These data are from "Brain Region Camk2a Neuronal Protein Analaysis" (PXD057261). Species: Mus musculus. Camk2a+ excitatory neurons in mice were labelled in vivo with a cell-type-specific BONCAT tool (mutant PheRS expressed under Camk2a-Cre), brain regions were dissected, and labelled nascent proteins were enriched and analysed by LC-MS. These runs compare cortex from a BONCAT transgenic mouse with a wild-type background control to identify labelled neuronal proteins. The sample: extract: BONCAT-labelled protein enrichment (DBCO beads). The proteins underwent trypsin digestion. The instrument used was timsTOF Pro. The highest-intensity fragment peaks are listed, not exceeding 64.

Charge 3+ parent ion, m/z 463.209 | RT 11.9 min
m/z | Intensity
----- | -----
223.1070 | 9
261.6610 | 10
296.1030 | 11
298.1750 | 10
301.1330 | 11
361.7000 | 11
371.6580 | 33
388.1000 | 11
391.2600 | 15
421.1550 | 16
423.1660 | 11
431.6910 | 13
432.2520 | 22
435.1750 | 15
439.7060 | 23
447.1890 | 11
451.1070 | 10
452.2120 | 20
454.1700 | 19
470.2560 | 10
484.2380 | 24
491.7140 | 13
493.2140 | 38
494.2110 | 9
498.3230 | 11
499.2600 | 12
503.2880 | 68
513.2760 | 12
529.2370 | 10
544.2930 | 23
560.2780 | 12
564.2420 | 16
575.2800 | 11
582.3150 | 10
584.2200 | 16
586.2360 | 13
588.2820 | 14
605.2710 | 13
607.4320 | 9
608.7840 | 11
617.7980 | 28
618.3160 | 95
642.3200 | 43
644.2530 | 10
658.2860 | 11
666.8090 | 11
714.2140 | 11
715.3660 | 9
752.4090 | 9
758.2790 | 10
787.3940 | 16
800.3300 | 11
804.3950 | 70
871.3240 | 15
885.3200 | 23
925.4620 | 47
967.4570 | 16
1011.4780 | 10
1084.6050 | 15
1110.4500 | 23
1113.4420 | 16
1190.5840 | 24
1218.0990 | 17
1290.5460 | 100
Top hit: PYC(cam)YWDAEKR (99%)
Mods: carbamidomethylation on C3; Chemical formula: C63H86N16O18S; Intensity explained: 38%; Cleavages seen: 7 of 9; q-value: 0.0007; Source protein: Aspartate aminotransferase, cytoplasmic (Got1, P05201); Precursor neutral mass: 1386.605 Da; Residues whose order the peaks leave open: E8-R10
Fragment assignments: 421.16: b3, 432.25: y3, 484.24: y7 2+, 503.29: y4, 564.24: y8 2+, 584.22: b4, 618.32: y5, 804.40: y6, 885.32: b6, 967.46: y7, 1110.45: y8-NH3, 1290.55: y9